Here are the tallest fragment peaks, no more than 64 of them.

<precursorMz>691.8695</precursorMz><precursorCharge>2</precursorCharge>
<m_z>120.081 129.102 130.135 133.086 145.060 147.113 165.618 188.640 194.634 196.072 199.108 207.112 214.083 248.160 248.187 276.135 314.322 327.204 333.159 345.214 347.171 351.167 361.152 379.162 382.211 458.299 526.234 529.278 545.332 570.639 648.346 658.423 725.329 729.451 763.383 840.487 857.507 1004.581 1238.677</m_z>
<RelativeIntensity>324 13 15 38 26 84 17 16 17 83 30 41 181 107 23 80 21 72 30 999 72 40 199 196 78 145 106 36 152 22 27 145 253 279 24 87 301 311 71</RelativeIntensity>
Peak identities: immonium F (120.08); y1-H2O (129.10); b1 (145.06); y1 (147.11); internal PT (199.11); b2-H2O (214.08); y2 (248.16); internal FQ (276.14); y3-H2O (327.20); y3 (345.21); internal FQA (347.17); a3 (351.17); b3-H2O (361.15); b3 (379.16); y4 (458.30); b4 (526.23); y5 (545.33); y6 (658.42); b6 (725.33); y7 (729.45); y8-NH3 (840.49); y8 (857.51); y9 (1004.58); y11 (1238.68)
Top candidate: (carb)-TSFFQALSIPTK
Probability correct: 90%
PTMs: carbamylation on the N-terminus
Chemical formula: C64H99N15O19
Calculated monoisotopic mass: 1381.7242 Da
Error: +0.2 ppm
Explained intensity: 90%
Cleavages seen: 10 of 11
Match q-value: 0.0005
Order taken from the database: S2-F3

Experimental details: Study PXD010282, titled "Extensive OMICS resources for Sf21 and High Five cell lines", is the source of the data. Organisms in this study: Spodoptera frugiperda and Trichoplusia ni. Conditions of this sample: strain: High Five; material: cells; extract: tryptic peptides, high pH reversed-phase prefractionated; method: MaxQuant Andromeda peak list, HCD FTMS. Proteins were proteolysed with trypsin. Multiply charged fragments may be listed at their singly charged m/z, since the data were charge-deconvoluted.